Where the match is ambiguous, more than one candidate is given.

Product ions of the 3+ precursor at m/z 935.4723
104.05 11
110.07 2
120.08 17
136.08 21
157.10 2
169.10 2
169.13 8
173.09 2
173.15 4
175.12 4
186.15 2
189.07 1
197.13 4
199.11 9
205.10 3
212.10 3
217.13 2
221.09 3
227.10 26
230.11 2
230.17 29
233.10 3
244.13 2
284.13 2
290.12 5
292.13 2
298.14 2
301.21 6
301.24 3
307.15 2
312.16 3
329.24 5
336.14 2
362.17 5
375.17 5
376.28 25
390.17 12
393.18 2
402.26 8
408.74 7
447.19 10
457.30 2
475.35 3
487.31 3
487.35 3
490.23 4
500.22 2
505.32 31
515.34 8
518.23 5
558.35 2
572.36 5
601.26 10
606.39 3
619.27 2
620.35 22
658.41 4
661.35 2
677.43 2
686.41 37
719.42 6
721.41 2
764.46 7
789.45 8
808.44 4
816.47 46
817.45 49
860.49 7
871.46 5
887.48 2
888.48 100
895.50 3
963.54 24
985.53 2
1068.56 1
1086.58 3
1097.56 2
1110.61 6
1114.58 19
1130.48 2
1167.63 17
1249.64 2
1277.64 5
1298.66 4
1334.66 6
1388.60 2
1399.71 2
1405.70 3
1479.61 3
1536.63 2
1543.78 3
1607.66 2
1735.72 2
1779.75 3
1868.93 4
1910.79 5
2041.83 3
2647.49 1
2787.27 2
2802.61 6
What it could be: {"(tmt)-ATIGNMAPEYGATMGFFPVDEK(tmt)": 0.99}
Modified residues: a TMT 6/10/11-plex tag on the N-terminus and a TMT 6/10/11-plex tag on K22; Chemical formula: C121[13C]8H196N26[15N]2O37S2; Calculated mass: 2803.3967 Da; Mass error: -0.6 ppm; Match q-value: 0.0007; From protein: Aconitate hydratase (acnA, Q0K8F1); Species: Cupriavidus necator; Precursor neutral mass: 2803.395 Da
Explained peaks:
104.05: imm. M
120.08: imm. F
136.08: imm. Y
169.10: internal-AP
169.13: internal-PV-CO
173.09: internal-AT
189.07: internal-MG
197.13: internal-PV
199.11: internal-PE-CO
205.10: internal-TM-CO
212.10: internal-GAT-H2O
221.09: internal-YG
227.10: internal-PE
230.11: internal-GAT
230.17: intact tag
233.10: internal-TM
290.12: internal-TMG
292.13: internal-YGA
298.14: internal-APE
301.21: b1
312.16: internal-PVD
336.14: internal-MGF
376.28: y1
390.17: internal-PEY
393.18: internal-YGAT
402.26: b2
408.74: y5++
447.19: internal-PEYG
487.31: y2-H2O
487.35: a3
505.32: y2
515.34: b3
518.23: internal-PEYGA
572.36: b4
619.27: internal-PEYGAT
620.35: y3
658.41: a5
686.41: b5
719.42: y4
789.45: a6
816.47: y5
817.45: b6
860.49: a7
871.46: b7-NH3
888.48: b7
963.54: y6
985.53: b8
1086.58: a9
1097.56: b9-NH3
1110.61: y7
1114.58: b9
1167.63: y8
1249.64: a10
1277.64: b10
1298.66: y9
1334.66: b11
1399.71: y10
1405.70: b12

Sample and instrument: The biological material was derived from Cupriavidus necator H16. Sample details: strain: H16; material: cells. Proteins were subjected to digestion with trypsin. MS instrument: Q Exactive. Fragment peaks have been charge-reduced to 1+ wherever their charge could be determined.